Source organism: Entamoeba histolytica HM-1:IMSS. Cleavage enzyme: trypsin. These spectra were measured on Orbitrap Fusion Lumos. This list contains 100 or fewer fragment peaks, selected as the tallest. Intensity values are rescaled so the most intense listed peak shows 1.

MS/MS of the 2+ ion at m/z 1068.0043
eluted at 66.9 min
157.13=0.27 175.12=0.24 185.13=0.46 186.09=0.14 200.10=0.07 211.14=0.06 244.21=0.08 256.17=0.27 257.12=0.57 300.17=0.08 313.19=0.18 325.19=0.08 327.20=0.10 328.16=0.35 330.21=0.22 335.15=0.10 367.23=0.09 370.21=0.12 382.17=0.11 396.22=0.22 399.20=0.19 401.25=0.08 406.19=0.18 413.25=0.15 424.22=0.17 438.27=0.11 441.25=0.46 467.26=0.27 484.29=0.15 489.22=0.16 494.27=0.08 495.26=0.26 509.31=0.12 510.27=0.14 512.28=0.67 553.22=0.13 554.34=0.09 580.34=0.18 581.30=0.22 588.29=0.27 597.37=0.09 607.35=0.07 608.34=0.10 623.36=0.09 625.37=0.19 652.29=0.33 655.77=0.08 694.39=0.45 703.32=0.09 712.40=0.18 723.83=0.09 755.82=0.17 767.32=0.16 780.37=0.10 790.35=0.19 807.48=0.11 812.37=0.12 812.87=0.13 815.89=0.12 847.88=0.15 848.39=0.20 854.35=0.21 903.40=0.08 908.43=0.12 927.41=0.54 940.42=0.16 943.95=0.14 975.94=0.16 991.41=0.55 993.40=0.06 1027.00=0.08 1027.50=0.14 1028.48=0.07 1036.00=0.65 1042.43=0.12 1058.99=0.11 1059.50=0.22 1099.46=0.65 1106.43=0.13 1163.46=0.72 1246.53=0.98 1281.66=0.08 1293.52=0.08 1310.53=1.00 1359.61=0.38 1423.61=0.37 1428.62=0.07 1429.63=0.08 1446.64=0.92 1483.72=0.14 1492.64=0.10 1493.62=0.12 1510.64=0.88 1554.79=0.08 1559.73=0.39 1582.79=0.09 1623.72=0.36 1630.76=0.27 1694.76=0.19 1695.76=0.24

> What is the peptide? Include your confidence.
ALAGQALSIFGDHSDVM(+15.99)AC(+57.02)R (0.99)

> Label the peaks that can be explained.
1310.53: y_11+, 1246.53: y_11-CH4SO+, 1446.64: y_13-CH4SO+, 1510.64: y_13+, 1163.46: y_10+, 512.28: b_6+, 1036.00: p-CH4SO++, 1099.46: y_10-CH4SO+, 257.12: internal AGQ, 991.41: y_8+, 927.41: y_8-CH4SO+, 441.25: b_5+, 185.13: b_2+, 694.39: b_8-H2O+, 1559.73: y_14-CH4SO+, 1359.61: y_12-CH4SO+, 1423.61: y_12+, 1623.72: y_14+, 328.16: internal AGQA, 652.29: y_5+, 157.13: a_2+, 1630.76: y_15-CH4SO+, 588.29: y_5-CH4SO+, 256.17: b_3+, 495.26: b_6-NH3+, 175.12: y_1+, 1695.76: y_15+ iso1, 1059.50: p-H2O++ iso1, 854.35: y_7+, 848.39: y_15++ iso1, 625.37: b_7+, 790.35: y_7-CH4SO+, 1694.76: y_15+, 406.19: y_3+, 712.40: b_8+, 313.19: b_4+, 755.82: y_13++, 424.22: b_5-NH3+, 975.94: y_18++, 940.42: y_17++, 767.32: y_6+, 489.22: y_4-CH4SO+, 847.88: y_15++, 413.25: a_5+, 484.29: a_6+, 186.09: internal GQ, 943.95: y_18-CH4SO++, 1483.72: b_15+, 812.87: y_14++ iso1, 1106.43: y_9+, 553.22: y_4+, 370.21: internal LAGQ, 812.37: y_14++, 815.89: y_15-CH4SO++, 908.43: y_17-CH4SO++, 1493.62: y_13-NH3+, 807.48: b_9-H2O+, 1058.99: p-H2O++, 608.34: b_7-NH3+, 1492.64: y_13-H2O+, 335.15: y_2+, 780.37: y_14-CH4SO++, 1582.79: b_16+, 597.37: a_7+, 703.32: y_6-CH4SO+, 723.83: y_13-CH4SO++, 903.40: y_16-NH3++, 655.77: y_11++, 1554.79: a_16+, 494.27: b_6-H2O+, 1281.66: b_13+, 200.10: internal QA, 607.35: b_7-H2O+

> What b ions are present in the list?
b2, b3, b4, b5, b6, b7, b8, b13, b15 and b16.

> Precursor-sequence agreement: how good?
The m/z calculates to 1068.0041, so the error is +0.2 ppm.

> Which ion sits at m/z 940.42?
m/z 940.42 represents y_17++, namely the last 17 residues (GQALSIFGDHSDVMACR), charge 2+.

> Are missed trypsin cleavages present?
No missed sites.